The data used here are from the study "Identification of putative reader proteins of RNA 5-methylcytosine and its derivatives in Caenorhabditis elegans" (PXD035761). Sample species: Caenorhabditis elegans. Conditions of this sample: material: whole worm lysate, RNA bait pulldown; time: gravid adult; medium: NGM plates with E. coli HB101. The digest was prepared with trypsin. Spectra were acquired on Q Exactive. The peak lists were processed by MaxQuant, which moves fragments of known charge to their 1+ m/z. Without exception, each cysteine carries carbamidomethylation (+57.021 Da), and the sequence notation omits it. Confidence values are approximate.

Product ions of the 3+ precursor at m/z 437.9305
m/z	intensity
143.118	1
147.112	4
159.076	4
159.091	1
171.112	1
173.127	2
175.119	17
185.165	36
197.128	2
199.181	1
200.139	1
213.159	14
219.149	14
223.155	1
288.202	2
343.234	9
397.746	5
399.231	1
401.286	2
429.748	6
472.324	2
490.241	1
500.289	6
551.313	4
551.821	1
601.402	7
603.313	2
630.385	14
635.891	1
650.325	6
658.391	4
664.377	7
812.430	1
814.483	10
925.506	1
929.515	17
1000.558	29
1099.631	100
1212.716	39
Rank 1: VLVAN[+0.9840]RGEIAIR (highly likely); alternatively VLVANR[+0.9840]GEIAIR (less likely)
Chemical formula: C57H102N18O17
Calculated monoisotopic mass: 1310.7670 Da
Error: +2.0 ppm
Bond coverage: 9 of 11
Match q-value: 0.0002
From protein: Methylcrotonoyl-CoA carboxylase subunit alpha, mitochondrial (mccc-1, O45430)
Location: 22-33
Stretches of unproven order: G7-E8, I9-A10
Assignments (first sequence):
143.118	1	internal-VA-CO
147.112	4	?
159.076	4	?
159.091	1	?
171.112	1	internal-VA
173.127	2	?
175.119	17	y1+
185.165	36	a2+
197.128	2	?
199.181	1	?
200.139	1	?
213.159	14	b2+
219.149	14	?
223.155	1	?
288.202	2	y2+
343.234	9	?
397.746	5	?
399.231	1	y7-NH3++
401.286	2	?
429.748	6	?
472.324	2	y4+
490.241	1	?
500.289	6	?
551.313	4	?
551.821	1	?
601.402	7	?
603.313	2	?
630.385	14	?
635.891	1	?
650.325	6	?
658.391	4	y6+
664.377	7	?
812.430	1	?
814.483	10	y7+
925.506	1	?
929.515	17	y8+
1000.558	29	y9+
1099.631	100	y10+
1212.716	39	y11+